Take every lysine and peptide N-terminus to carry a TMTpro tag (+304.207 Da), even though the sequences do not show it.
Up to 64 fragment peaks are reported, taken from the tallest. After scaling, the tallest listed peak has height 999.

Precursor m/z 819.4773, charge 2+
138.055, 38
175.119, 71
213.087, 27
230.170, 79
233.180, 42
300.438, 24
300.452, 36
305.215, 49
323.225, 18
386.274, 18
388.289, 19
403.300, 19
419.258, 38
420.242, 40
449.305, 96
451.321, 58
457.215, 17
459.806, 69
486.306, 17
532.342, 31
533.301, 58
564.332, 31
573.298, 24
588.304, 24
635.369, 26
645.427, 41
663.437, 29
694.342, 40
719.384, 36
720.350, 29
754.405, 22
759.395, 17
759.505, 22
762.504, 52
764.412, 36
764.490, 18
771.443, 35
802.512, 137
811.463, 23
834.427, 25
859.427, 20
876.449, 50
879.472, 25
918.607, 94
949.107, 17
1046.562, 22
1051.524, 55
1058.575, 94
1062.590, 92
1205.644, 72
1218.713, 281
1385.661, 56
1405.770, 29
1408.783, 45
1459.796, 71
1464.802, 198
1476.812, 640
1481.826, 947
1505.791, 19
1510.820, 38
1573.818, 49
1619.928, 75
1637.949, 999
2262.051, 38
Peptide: DGQDRPLTK 90%
Mods: only the fixed ones | Formula: C58[13C]14H122N16[15N]4O22 | Monoisotopic mass: 1636.9394 Da | Error: +0.4 ppm | Share of listed intensity explained: 31% | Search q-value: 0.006 | From protein: Pleckstrin homology domain-containing family A member 5 (PLEKHA5, Q9HAU0) | Organism: Homo sapiens | Neutral mass: 1636.940 Da | Residues whose order the peaks leave open: G2-D4, P6-T8
Identified fragments:
tag ion: 305.215
b1: 420.242
y1: 451.321
y5 2+: 459.806
b4: 720.350
y4: 762.504
b5-NH3: 859.427
b5: 876.449
y5: 918.607
y8: 1218.713
prec: 1637.949

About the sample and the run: Organism(s): Homo sapiens. Proteins were digested with trypsin. The instrument used was Q Exactive HF-X. Peaks come from MaxQuant's processed lists, in which most multiply charged fragments are given as 1+.